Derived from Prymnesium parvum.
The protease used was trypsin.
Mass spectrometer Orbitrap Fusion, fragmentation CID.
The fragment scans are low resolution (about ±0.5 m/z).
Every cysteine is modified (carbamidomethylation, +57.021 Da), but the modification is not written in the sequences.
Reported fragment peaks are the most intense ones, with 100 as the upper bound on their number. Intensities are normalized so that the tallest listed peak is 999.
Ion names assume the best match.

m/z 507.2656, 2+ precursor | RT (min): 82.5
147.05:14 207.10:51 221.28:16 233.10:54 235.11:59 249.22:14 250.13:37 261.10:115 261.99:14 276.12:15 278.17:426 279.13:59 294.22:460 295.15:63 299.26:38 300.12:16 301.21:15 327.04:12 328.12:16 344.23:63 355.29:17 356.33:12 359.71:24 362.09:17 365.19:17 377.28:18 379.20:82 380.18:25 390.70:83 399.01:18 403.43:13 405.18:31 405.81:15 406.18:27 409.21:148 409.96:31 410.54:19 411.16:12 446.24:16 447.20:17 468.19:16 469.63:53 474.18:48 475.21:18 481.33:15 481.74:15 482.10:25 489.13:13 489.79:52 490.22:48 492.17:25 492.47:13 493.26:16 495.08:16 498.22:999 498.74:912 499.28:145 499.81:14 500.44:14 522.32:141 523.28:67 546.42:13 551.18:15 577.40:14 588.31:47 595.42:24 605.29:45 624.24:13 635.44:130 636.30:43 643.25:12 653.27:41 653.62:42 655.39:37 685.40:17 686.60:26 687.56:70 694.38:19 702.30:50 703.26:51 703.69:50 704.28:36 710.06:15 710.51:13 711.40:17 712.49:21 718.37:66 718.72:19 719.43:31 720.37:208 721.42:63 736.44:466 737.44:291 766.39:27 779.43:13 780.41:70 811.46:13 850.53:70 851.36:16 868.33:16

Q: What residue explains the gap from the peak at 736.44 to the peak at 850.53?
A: The two peaks differ by 114.09; this matches asparagine (N), residue mass 114.04.

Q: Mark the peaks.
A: a2 250.13, b2-NH3 261.10, b2 278.17, y2 294.22, b3 379.20, b3 M+1 380.18, y3 409.21, b4-H2O 474.18, prec-H2O++ 498.22, y4 522.32, b5-NH3 588.31, b5 605.29, y5 635.44, y5 M+1 636.30, b6-H2O 702.30, y6-H2O 718.37, b6 720.37, b6 M+1 721.42, y6 736.44, y6 M+1 737.44, y7 850.53, y7 M+1 851.36

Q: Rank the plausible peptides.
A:
1) YNTLLDFK (99%)

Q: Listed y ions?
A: y2, y3, y4, y5, y6 and y7.